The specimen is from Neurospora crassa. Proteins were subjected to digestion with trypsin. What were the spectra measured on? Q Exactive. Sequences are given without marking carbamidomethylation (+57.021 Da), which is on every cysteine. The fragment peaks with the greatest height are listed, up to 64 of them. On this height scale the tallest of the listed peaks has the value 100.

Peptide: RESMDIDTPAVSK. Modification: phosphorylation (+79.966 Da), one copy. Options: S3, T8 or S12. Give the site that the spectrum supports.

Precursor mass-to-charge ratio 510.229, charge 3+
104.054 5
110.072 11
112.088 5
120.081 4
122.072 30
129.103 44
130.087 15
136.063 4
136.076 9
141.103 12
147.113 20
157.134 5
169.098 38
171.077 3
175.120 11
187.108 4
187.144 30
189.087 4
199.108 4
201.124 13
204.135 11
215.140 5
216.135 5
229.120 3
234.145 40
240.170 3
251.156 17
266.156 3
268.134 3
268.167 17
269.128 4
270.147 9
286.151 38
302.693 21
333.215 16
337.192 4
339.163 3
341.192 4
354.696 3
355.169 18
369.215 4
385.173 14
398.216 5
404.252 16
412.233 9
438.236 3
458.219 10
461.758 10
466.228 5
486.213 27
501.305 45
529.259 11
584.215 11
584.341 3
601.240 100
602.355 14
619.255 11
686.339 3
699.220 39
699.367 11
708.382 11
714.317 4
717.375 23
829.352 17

S3 carries the modification: RES(ph)MDIDTPAVSK. ion(s): y6 at 602.355, b5 at 699.220 and y7 at 717.375 | fits: S3 | does not fit: T8. A modification at S3 accounts for y2 at 234.145, y5 at 501.305 and b5 at 699.220, whereas one at S12 does not.

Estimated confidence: 99%
Fragment assignments: {"104.05": "Imm-M", "112.09": "Imm-R-NH3", "129.10": "y1-H2O", "130.09": "y1-NH3", "141.10": "int PA-CO", "147.11": "y1", "169.10": "int PA", "187.11": "int VS", "199.11": "int TP", "201.12": "int DI-CO", "216.14": "y2-H2O", "229.12": "int DI", "234.15": "y2", "251.16": "y5++", "268.17": "int PAV", "269.13": "b2-NH3", "270.15": "int TPA", "286.15": "b2", "333.22": "y3", "355.17": "b3-H3PO4", "369.22": "int TPAV", "385.17": "int DTPA", "404.25": "y4", "486.21": "b4-H3PO4", "501.31": "y5", "584.34": "y6-H2O", "601.24": "b5-H3PO4", "602.36": "y6", "699.22": "b5", "699.37": "y7-H2O", "714.32": "b6-H3PO4", "717.38": "y7", "829.35": "b7-H3PO4"}